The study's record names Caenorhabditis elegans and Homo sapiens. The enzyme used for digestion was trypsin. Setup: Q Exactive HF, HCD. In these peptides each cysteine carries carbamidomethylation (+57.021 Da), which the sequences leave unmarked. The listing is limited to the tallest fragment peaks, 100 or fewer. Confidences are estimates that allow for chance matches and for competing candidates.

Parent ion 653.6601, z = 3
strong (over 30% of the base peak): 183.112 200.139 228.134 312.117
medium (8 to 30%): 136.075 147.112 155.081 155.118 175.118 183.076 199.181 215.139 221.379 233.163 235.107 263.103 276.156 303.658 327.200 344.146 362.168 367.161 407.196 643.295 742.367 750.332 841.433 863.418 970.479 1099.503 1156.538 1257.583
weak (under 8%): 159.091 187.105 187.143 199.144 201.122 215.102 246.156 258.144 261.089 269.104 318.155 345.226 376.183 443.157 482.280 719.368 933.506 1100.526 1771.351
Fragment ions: nothing assigned
Top hit: unknown